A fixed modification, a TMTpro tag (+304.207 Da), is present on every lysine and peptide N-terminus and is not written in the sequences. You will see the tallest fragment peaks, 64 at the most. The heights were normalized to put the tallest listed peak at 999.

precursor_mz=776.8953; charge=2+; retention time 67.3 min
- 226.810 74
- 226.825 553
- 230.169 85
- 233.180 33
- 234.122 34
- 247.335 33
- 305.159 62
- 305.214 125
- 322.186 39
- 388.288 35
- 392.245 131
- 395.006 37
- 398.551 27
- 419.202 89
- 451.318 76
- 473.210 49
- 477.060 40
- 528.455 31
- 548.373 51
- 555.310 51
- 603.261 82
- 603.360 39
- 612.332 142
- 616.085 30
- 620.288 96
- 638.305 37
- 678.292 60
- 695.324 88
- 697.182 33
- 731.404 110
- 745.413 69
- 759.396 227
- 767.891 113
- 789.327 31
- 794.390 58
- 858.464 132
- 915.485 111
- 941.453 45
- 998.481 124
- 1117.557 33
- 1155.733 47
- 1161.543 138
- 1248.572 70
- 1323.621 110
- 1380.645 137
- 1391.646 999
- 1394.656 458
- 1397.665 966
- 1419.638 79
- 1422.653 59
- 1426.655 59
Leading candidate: SYGFVGW[Oxidation]NFR
Confidence in the match: 90%
Modifications: oxidation on W7 | Chemical formula: C68[13C]7H102N16[15N]2O18 | Theoretical neutral mass: 1551.7795 Da | Precursor error: -2.2 ppm | Explained intensity: 32% | Cleavages seen: 8 of 9 | Neutral mass: 1551.776 Da
Annotation:
y2: 322.186
y4: 638.305
y5: 695.324
y6: 794.390
y7: 941.453
y8: 998.481
y9: 1161.543
b1: 392.245
b2: 555.310
b3: 612.332
b4: 759.396
b5: 858.464
b6: 915.485
b7: 1117.557
y2-NH3: 305.159
y3-NH3: 419.202
y4-H2O: 620.288
y5-NH3: 678.292
a4: 731.404
precursor-H2O 2+: 767.891
int. VGW[Oxidation]N: 473.210
tag ion: 305.214

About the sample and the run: Digestion protease: trypsin. The instrument used was Orbitrap Fusion Lumos.